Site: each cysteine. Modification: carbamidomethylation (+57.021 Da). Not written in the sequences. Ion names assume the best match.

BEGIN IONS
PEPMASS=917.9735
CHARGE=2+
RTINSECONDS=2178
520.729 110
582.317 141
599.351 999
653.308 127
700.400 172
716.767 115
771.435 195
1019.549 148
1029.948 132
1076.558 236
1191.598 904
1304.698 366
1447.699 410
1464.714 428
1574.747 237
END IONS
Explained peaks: 599.351 y5 | 700.400 y6 | 771.435 y7 | 1019.549 y9 | 1191.598 y11 | 1304.698 y12 | 1464.714 y13 | 582.317 y5-NH3 | 1447.699 y13-NH3
Candidates, best first:
1) GTLVCIDGTFATPLNQK | 0.99
Monoisotopic mass: 1833.9295 Da; Precursor mass error: +1.6 ppm; Cleavages seen: 7 of 16; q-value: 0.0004; Precursor neutral mass: 1833.932 Da; Stretches of unproven order: G1-V4, D7-G8, T9-F10, P13-K17

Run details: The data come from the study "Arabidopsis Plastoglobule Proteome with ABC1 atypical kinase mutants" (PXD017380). The analysed material came from Arabidopsis thaliana. Sample details: strain: Col-0; time: 2.5 weeks growth; medium: soil, 16 hour photoperiod. The protease used was trypsin. MS/MS acquired on Q Exactive.